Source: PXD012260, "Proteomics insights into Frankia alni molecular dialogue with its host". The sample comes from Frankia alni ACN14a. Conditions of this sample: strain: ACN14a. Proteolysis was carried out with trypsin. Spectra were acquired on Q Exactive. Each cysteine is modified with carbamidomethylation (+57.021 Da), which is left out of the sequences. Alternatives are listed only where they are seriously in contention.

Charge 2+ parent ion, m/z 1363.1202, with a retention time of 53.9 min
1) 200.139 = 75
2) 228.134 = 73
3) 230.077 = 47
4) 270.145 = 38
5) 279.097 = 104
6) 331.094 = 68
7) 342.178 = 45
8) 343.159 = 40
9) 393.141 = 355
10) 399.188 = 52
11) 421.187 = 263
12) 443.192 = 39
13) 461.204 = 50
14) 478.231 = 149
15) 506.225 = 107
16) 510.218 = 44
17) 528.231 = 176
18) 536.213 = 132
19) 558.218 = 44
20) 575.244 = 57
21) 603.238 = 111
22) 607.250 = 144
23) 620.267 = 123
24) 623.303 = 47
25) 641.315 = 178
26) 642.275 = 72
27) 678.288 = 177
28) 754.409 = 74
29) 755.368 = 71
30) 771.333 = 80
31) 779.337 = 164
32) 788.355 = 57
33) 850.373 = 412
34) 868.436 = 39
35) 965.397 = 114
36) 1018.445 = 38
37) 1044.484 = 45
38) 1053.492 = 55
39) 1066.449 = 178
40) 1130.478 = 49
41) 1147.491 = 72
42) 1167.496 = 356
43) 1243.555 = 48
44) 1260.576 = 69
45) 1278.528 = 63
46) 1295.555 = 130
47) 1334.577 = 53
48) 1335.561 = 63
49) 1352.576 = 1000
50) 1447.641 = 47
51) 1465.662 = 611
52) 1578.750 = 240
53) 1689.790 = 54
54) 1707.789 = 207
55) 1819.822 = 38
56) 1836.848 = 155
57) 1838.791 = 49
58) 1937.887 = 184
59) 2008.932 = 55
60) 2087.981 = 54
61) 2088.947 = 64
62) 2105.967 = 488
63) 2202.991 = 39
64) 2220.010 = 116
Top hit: YDNINPATEEILGQTTDATAADMDR (confidence 99%)
Explained intensity: 89% | Backbone bonds with an ion: 20 of 24 | Source protein: Aldehyde dehydrogenase (FRAAL0315, Q0RTV7) | Residues: 31-55 | Protein's organism: Frankia alni | Measured neutral mass: 2724.226 Da
Annotation:
| m/z | ion |
|---|---|
| 200.139 | internal-NI-CO |
| 228.134 | internal-NI |
| 230.077 | internal-DN |
| 270.145 | internal-PAT |
| 279.097 | b2 |
| 342.178 | internal-NIN |
| 343.159 | internal-DNI |
| 393.141 | b3 |
| 399.188 | internal-PATE |
| 421.187 | y3 |
| 478.231 | a4 |
| 506.225 | b4 |
| 528.231 | internal-PATEE |
| 536.213 | y4 |
| 603.238 | b5-NH3 |
| 607.250 | y5 |
| 620.267 | b5 |
| 641.315 | internal-PATEEI |
| 678.288 | y6 |
| 771.333 | b7-NH3 |
| 779.337 | y7 |
| 788.355 | b7 |
| 850.373 | y8 |
| 965.397 | y9 |
| 1018.445 | b9 |
| 1044.484 | y20-H2O++ |
| 1053.492 | y20++ |
| 1066.449 | y10 |
| 1147.491 | b10 |
| 1167.496 | y11 |
| 1243.555 | b11-NH3 |
| 1260.576 | b11 |
| 1278.528 | y12-NH3 |
| 1295.555 | y12 |
| 1334.577 | y13-H2O |
| 1335.561 | y13-NH3 |
| 1352.576 | y13 |
| 1447.641 | y14-H2O |
| 1465.662 | y14 |
| 1578.750 | y15 |
| 1689.790 | y16-H2O |
| 1707.789 | y16 |
| 1937.887 | y18 |
| 2008.932 | y19 |
| 2088.947 | y20-NH3 |
| 2105.967 | y20 |
| 2202.991 | y21-NH3 |
| 2220.010 | y21 |